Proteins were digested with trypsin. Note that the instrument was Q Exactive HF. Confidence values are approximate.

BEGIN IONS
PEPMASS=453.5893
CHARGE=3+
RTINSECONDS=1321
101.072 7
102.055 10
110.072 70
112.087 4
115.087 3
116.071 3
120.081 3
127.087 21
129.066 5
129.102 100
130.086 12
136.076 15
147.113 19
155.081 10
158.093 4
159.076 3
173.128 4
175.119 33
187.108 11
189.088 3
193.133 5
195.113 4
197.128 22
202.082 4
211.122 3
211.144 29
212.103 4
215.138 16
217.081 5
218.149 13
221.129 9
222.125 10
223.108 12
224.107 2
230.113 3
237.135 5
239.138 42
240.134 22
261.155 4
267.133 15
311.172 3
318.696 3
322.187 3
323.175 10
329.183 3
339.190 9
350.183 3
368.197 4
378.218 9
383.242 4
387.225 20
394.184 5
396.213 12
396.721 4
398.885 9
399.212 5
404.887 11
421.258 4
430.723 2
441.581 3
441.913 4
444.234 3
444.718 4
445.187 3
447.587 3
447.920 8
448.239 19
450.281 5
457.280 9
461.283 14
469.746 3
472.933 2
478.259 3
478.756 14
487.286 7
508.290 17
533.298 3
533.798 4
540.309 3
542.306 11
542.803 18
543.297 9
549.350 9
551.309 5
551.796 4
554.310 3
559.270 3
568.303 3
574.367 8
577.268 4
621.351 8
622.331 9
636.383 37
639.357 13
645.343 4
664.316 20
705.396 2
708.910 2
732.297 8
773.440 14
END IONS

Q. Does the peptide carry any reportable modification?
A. None.

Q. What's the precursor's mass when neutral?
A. With 1.00728 as the proton mass, (m/z − 1.00728) × 3 = 1357.746 Da.

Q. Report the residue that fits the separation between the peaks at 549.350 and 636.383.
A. A residue mass of 87.032, that of serine (S), matches the observed gap of 87.033.

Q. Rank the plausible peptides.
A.
1. EKQTVHSVFRK (0.99)

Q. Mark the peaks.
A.
101.072,imm(Q)
102.055,a1+
110.072,imm(H)
112.087,imm(R-NH3)
120.081,imm(F)
129.102,y1-H2O+
130.086,y1-NH3+
147.113,y1+
240.134,b2-H2O+
311.172,internal-QTV-H2O
318.696,y5++
329.183,internal-QTV
368.197,b3-H2O+
378.218,y6-H2O++
387.225,y6++
447.587,parent-H2O+++
447.920,parent-NH3+++
450.281,y3+
457.280,internal-KQTV
487.286,y8++
542.306,y9-H2O++
542.803,y9-NH3++
549.350,y4+
551.309,y9++
568.303,b5-H2O+
636.383,y5+
773.440,y6+

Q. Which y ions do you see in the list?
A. y1, y3, y4, y5, y6, y8 and y9.

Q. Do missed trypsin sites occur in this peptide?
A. The number of missed sites is 2: after K2 and R10.

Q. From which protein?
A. ATP-binding cassette sub-family D member 3 (ABCD3, P28288), residues 288 to 298.

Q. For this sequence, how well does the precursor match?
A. Error -0.4 ppm vs. calculated m/z 453.5895.